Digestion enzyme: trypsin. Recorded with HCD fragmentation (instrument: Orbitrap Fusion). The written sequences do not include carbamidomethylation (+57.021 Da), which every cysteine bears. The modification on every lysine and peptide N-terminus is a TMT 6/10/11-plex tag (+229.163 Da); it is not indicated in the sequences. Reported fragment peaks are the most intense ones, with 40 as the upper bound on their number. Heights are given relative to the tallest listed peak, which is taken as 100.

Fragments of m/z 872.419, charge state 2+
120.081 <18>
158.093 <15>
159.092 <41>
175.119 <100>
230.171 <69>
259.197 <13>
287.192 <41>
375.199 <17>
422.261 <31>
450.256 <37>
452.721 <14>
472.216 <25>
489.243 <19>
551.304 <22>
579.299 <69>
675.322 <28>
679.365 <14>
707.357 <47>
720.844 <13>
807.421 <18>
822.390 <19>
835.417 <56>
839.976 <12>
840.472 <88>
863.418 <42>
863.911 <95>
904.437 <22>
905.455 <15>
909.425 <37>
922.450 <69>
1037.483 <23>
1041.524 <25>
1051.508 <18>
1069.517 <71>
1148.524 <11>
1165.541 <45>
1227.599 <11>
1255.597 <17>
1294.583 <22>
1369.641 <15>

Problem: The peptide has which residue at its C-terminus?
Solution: Arginine, written R.

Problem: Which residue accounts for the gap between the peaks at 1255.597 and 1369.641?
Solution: The spacing comes out at 114.044. That corresponds to asparagine (N), residue mass 114.043.

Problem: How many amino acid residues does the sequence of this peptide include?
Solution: It has 12 residues.

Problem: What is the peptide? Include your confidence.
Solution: GYEQQSFWNAER
Reliability: 99%

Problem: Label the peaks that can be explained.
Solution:
| m/z | ion |
|---|---|
| 175.119 | y1+ |
| 375.199 | y3+ |
| 489.243 | y4+ |
| 675.322 | y5+ |
| 822.390 | y6+ |
| 909.425 | y7+ |
| 1037.483 | y8+ |
| 1165.541 | y9+ |
| 1294.583 | y10+ |
| 287.192 | b1+ |
| 450.256 | b2+ |
| 579.299 | b3+ |
| 707.357 | b4+ |
| 835.417 | b5+ |
| 922.450 | b6+ |
| 1069.517 | b7+ |
| 1255.597 | b8+ |
| 1369.641 | b9+ |
| 158.093 | y1-NH3+ |
| 472.216 | y4-NH3+ |
| 1148.524 | y9-NH3+ |
| 904.437 | b6-H2O+ |
| 1051.508 | b7-H2O+ |
| 259.197 | a1+ |
| 422.261 | a2+ |
| 551.304 | a3+ |
| 679.365 | a4+ |
| 807.421 | a5+ |
| 1041.524 | a7+ |
| 1227.599 | a8+ |
| 863.418 | p-H2O++ |
| 863.911 | p-NH3++ |
| 120.081 | immonium F |
| 159.092 | immonium W |
| 230.171 | intact tag |

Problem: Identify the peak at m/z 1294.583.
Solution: m/z 1294.583 is y10+: the last 10 residues (EQQSFWNAER), charge 1+.

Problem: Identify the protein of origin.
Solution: Uncharacterized protein (CHLRE_14g616700v5, A0A2K3CXM6), residues 454 to 465.

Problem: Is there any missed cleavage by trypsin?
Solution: Count: 0.